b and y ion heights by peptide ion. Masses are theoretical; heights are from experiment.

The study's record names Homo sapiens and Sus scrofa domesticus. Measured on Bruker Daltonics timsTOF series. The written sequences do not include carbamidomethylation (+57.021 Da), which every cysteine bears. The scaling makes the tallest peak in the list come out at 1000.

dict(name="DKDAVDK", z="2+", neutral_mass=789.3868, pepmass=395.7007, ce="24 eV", data=[(262.140, 988, "y2"), (359.156, 315, "b3"), (361.208, 494, "y3"), (430.193, 481, "b4"), (432.245, 611, "y4"), (547.272, 1000, "y5"), (644.289, 407, "b6"), (675.367, 370, "y6")])

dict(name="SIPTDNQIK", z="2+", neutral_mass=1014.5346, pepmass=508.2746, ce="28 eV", data=[(260.197, 458, "y2"), (502.298, 401, "y4"), (617.325, 401, "y5"), (718.373, 484, "y6"), (815.426, 1000, "y7")])

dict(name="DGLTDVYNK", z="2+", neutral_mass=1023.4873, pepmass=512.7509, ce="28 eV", data=[(261.156, 761, "y2"), (286.140, 305, "b3"), (387.187, 221, "b4"), (424.219, 671, "y3"), (502.214, 282, "b5"), (523.287, 225, "y4"), (601.283, 131, "b6"), (638.314, 643, "y5"), (739.362, 1000, "y6"), (764.346, 155, "b7"), (852.446, 263, "y7"), (909.468, 474, "y8")])

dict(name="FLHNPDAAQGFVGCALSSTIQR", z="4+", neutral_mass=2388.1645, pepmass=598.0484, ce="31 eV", data=[(398.219, 342, "b3"), (402.732, 404, "y7^2+"), (416.262, 287, "y3"), (433.711, 279, "b8^2+"), (512.262, 151, "b4"), (517.309, 213, "y4"), (526.251, 323, "b10^2+"), (604.341, 74, "y5"), (649.320, 224, "b12^2+"), (691.373, 1000, "y6"), (724.341, 169, "b6"), (795.378, 224, "b7"), (804.457, 177, "y7"), (866.416, 147, "b8"), (939.462, 147, "y18^2+"), (1051.496, 147, "b10"), (1092.547, 195, "y10"), (1297.632, 191, "b12"), (1354.654, 33, "b13")])

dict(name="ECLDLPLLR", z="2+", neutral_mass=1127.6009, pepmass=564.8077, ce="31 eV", data=[(288.203, 382, "y2"), (290.081, 288, "b2"), (401.287, 410, "y3"), (498.340, 1000, "y4"), (611.424, 302, "y5"), (726.451, 236, "y6"), (839.535, 344, "y7")])

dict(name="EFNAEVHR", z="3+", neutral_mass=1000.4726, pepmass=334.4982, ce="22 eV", data=[(306.167, 216, "y5^2+"), (312.178, 379, "y2"), (363.188, 143, "y6^2+"), (411.246, 1000, "y3"), (462.198, 146, "b4"), (540.289, 254, "y4"), (611.326, 388, "y5"), (725.369, 224, "y6")])

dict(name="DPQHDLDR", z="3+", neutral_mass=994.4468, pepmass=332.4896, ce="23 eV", data=[(290.146, 380, "y2"), (328.162, 643, "y5^2+"), (403.230, 555, "y3"), (478.204, 387, "b4"), (518.257, 1000, "y4"), (655.316, 328, "y5"), (706.315, 365, "b6"), (783.374, 657, "y6")])

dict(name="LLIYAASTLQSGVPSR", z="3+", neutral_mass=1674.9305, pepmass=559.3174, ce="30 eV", data=[(227.175, 287, "b2"), (359.204, 463, "y3"), (458.272, 354, "y4"), (515.294, 512, "y5"), (574.360, 238, "b5"), (602.326, 512, "y6"), (645.397, 146, "b6"), (730.384, 1000, "y7"), (843.468, 390, "y8"), (944.516, 415, "y9"), (1031.548, 61, "y10")])